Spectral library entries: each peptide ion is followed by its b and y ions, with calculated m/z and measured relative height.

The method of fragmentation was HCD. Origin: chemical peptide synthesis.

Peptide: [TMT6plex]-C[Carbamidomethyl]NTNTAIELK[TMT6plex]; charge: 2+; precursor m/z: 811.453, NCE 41
376.276   100% [y1]
390.201   33% [b1]
489.360   61% [y2]
504.244   26% [b2]
605.291   11% [b3]
618.402   32% [y3]
719.334   39% [b4]
731.486   17% [y4]
802.524   6% [y5]
820.382   47% [b5]
891.419   52% [b6]
1004.503   22% [b7]
1133.546   36% [b8]

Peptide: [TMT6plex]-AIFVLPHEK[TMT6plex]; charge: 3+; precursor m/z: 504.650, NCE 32
301.207   5% [b1]
321.692   56% [y3^2]
370.219   100% [y4^2]
376.276   26% [y1]
414.291   16% [b2]
426.761   5% [y5^2]
504.316   37% [b7^2]
505.318   99% [y2]
561.360   55% [b3]
568.837   2% [b8^2]
642.377   32% [y3]
660.428   87% [b4]
739.430   48% [y4]
773.512   47% [b5]
852.514   2% [y5]

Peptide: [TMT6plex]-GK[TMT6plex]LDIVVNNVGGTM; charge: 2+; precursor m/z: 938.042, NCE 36
150.058   6% [y1]
251.106   7% [y2]
287.192   1% [b1]
464.217   2% [y5]
592.394   66% [b7^2]
644.450   6% [b2]
649.416   92% [b8^2]
706.437   100% [b9^2]
755.971   16% [b10^2]
757.534   5% [b3]
784.482   10% [b11^2]
812.993   6% [b12^2]
863.517   1% [b13^2]
872.561   34% [b4]
985.645   16% [b5]
1084.713   20% [b6]
1183.781   9% [b7]
1297.824   6% [b8]
1411.867   5% [b9]

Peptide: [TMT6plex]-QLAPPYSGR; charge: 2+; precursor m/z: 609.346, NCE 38
175.119   29% [y1]
232.140   6% [y2]
319.172   6% [y3]
338.674   2% [y6^2]
358.229   86% [b1]
471.313   58% [b2]
482.236   2% [y4]
542.350   100% [b3]
579.289   7% [y5]
639.403   4% [b4]
676.341   47% [y6]
747.378   22% [y7]
860.462   21% [y8]
899.519   3% [b6]
986.551   2% [b7]

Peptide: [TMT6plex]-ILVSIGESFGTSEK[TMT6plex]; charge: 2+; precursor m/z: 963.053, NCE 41
343.254   100% [b1]
376.276   36% [y1]
456.338   90% [b2]
505.318   12% [y2]
555.407   43% [b3]
592.350   18% [y3]
642.439   36% [b4]
693.398   8% [y4]
750.419   16% [y5]
755.523   5% [b5]
812.544   7% [b6]
897.488   7% [y6]
941.587   5% [b7]
984.520   9% [y7]
1028.619   3% [b8]
1113.562   2% [y8]
1170.584   9% [y9]
1283.668   3% [y10]
1370.700   5% [y11]
1469.769   2% [y12]
1582.853   1% [y13]

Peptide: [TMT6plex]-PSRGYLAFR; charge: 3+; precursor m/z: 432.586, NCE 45
175.119   100% [y1]
285.682   11% [b3^2]
314.192   12% [b4^2]
322.187   16% [y2]
327.223   1% [b1]
393.224   35% [y3]
395.724   18% [b5^2]
414.255   20% [b2]
441.751   1% [y7^2]
452.266   8% [b6^2]
485.267   3% [y8^2]
487.785   2% [b7^2]
506.309   26% [y4]
627.378   1% [b4]
669.372   7% [y5]
726.393   26% [y6]
790.441   11% [b5]
903.525   3% [b6]

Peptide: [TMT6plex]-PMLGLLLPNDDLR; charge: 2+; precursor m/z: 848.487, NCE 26
175.119   10% [y1]
288.203   100% [y2]
403.230   20% [y3]
458.263   12% [b2]
571.348   23% [b3]
628.369   6% [b4]
729.353   18% [y6]
741.453   13% [b5]
842.437   11% [y7]
854.537   22% [b6]
955.521   7% [y8]
967.621   29% [b7]
1125.626   11% [y10]
1238.710   3% [y11]
1293.744   4% [b10]
1408.771   17% [b11]

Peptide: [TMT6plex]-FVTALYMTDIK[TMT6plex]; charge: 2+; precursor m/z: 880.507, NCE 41
376.276   75% [y1]
377.239   100% [b1]
476.307   50% [b2]
489.360   85% [y2]
577.355   60% [b3]
604.387   18% [y3]
648.392   73% [b4]
705.434   15% [y4]
761.476   49% [b5]
836.475   14% [y5]
924.539   19% [b6]
999.538   11% [y6]
1055.580   5% [b7]
1112.622   6% [y7]
1156.627   2% [b8]
1183.659   3% [y8]
1271.654   8% [b9]
1284.707   4% [y9]
1383.776   3% [y10]

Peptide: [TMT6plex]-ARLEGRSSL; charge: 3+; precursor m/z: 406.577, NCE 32
132.102   52% [y1]
219.134   27% [y2]
229.158   62% [b2^2]
285.700   3% [b3^2]
301.207   23% [b1]
306.166   3% [y3]
350.221   39% [b4^2]
378.732   16% [b5^2]
456.782   5% [b6^2]
459.262   5% [y8^2]
462.267   6% [y4]
500.298   4% [b7^2]
519.289   100% [y5]
543.815   5% [b8^2]
648.331   61% [y6]
761.415   25% [y7]

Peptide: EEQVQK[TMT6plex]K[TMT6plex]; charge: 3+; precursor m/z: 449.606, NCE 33
367.270   47% [y2^2]
376.276   23% [y1]
387.151   4% [b3]
431.300   100% [y3^2]
480.834   56% [y4^2]
544.863   36% [y5^2]

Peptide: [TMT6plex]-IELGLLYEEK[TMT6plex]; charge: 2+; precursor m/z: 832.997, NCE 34
343.254   63% [b1]
376.276   58% [y1]
472.297   100% [b2]
505.318   49% [y2]
585.381   46% [b3]
634.361   32% [y3]
642.402   38% [b4]
755.486   53% [b5]
797.424   59% [y4]
868.570   50% [b6]
910.508   37% [y5]
1023.592   12% [y6]
1031.634   16% [b7]
1080.614   39% [y7]
1160.676   18% [b8]
1193.698   25% [y8]
1289.719   13% [b9]
1322.740   30% [y9]

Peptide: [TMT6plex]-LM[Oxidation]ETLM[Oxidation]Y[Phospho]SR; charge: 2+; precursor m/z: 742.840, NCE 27
175.119   72% [y1]
262.151   20% [y2]
343.254   100% [b1]
490.290   36% [b2]
505.181   20% [y3]
619.332   53% [b3]
720.380   42% [b4]
765.300   19% [y5]
833.464   25% [b5]
866.348   32% [y6]
980.499   17% [b6]
1142.426   14% [y8]
1310.561   15% [b8]

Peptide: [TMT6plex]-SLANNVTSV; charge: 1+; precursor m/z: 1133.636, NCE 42
205.118   2% [y2]
317.202   100% [b1]
430.286   64% [b2]
501.323   48% [b3]
615.366   48% [b4]
729.409   34% [b5]
828.478   4% [b6]